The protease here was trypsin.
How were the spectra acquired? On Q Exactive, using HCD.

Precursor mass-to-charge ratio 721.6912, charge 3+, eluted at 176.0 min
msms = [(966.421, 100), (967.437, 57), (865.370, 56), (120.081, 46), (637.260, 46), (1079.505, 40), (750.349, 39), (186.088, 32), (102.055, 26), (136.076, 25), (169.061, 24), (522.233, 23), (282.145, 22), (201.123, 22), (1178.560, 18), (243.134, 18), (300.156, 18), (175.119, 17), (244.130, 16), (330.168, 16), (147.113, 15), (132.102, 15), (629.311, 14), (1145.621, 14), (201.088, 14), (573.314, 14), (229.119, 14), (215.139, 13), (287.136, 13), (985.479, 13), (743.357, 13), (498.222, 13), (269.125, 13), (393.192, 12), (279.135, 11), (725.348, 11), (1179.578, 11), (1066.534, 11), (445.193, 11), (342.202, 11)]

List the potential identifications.
GQTVEDILEVLTDIDEMSR
Certainty: high

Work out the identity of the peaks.
175.119: y1
393.192: y3
522.233: y4
637.260: y5
750.349: y6
865.370: y7
966.421: y8
1079.505: y9
1178.560: y10
186.088: b2
287.136: b3
743.357: b7
985.479: b9
169.061: b2-NH3
269.125: b3-H2O
498.222: b5-NH3
725.348: b7-H2O
1066.534: b10-H2O
201.123: internal-TV
215.139: internal-LT
229.119: internal-VE
243.134: internal-LE
330.168: internal-TVE
342.202: internal-DIL
445.193: internal-TVED
102.055: immonium E

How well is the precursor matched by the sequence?
The mass error is +4.8 ppm, as the calculated m/z is 721.6877.